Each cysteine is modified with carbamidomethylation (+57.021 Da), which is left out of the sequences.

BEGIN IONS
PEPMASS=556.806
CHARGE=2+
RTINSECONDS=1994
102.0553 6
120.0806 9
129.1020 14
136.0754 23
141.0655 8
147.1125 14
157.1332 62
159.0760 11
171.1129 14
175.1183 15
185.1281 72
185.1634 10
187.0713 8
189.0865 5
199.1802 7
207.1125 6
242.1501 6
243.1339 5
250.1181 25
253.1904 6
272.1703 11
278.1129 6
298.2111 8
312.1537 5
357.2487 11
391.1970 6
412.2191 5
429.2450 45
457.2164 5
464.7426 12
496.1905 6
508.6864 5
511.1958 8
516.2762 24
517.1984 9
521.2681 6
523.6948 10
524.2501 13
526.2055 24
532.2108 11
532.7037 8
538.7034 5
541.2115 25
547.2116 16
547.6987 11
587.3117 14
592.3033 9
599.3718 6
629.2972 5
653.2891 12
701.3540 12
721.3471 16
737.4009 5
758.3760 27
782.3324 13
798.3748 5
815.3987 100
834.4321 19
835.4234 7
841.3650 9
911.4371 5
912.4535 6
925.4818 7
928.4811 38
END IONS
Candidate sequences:
1. ALLGGNASPNAK (99%)
PTMs: none
Elemental formula: C47H81N15O16
Intensity explained: 52%
Backbone bonds with an ion: 8 of 11
Precursor neutral mass: 1111.597 Da
Specificity: one end was not made by the enzyme
Marked peaks: 129.1020 y1-H2O; 141.0655 internal AS-H2O; 147.1125 y1; 157.1332 a2; 159.0760 internal AS; 171.1129 internal LG; 185.1281 b2; 298.2111 b3; 412.2191 y4-NH3; 429.2450 y4; 464.7426 y10++; 516.2762 y5; 587.3117 y6; 701.3540 y7; 758.3760 y8; 798.3748 y9-NH3; 815.3987 y9; 928.4811 y10

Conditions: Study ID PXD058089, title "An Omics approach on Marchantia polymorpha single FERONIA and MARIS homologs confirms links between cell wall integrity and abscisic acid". The sample originates from Marchantia polymorpha. Peptides were generated by digestion with trypsin. Fragment spectra were generated by HCD and measured on Q Exactive Plus.